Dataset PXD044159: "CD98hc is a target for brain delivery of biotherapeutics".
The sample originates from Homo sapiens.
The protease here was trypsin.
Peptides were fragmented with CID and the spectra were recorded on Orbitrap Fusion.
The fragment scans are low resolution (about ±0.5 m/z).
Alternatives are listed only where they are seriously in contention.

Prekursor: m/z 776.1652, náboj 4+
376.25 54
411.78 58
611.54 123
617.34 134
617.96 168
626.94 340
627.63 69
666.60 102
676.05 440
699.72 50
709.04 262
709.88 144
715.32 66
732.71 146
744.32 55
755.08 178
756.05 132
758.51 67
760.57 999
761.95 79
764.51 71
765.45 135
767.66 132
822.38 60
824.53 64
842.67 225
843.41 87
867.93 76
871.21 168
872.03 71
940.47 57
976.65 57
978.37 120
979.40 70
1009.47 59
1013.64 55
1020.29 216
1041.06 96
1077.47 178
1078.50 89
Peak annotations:
y9: 978.37
y10: 1077.47
y14(2+): 767.66
b10(2+): 611.54
b14(2+): 842.67
b15(2+): 871.21
b16(3+): 626.94
b17(3+): 676.05
b18(3+): 709.04
y14-H2O(2+): 758.51
b19(3+) or b12-H2O(2+): 732.71
y9 isotope: 979.40
y10 isotope: 1078.50
Top hit: [TMT6plex]-LRPGSPSLALFLSN[Deamidated]GHFVAQM[Oxidation]EGLGTR (65%)
Measured neutral mass: 3100.632 Da